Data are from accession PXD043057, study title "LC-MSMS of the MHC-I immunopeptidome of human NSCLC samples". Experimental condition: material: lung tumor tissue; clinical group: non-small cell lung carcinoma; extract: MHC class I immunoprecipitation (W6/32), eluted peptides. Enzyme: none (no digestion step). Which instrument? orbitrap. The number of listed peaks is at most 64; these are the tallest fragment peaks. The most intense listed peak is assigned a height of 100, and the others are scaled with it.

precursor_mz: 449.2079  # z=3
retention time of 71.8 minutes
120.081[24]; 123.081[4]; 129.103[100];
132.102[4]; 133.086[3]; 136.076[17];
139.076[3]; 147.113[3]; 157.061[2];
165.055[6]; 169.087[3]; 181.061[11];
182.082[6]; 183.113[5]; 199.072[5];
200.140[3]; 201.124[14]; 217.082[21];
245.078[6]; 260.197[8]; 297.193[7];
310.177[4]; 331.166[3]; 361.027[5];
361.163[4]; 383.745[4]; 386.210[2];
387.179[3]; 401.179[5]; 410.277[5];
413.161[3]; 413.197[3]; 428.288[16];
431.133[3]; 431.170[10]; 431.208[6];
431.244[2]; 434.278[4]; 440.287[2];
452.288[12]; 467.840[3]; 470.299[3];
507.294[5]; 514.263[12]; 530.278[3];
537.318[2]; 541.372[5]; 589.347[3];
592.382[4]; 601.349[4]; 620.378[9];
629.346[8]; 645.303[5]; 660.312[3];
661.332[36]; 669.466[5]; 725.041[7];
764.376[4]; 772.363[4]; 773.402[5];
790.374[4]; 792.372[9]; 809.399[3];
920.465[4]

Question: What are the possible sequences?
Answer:
1. DEFIREDMKY, 99%

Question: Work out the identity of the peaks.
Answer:
y1: 182.082
y2: 310.177
b2: 245.078
b5: 661.332
b5^2: 331.166
b6: 790.374
b6-H2O: 772.363
b6-NH3^2: 387.179
a2: 217.082
int. RED: 401.179
int. IRED: 514.263
immonium F: 120.081
immonium Y: 136.076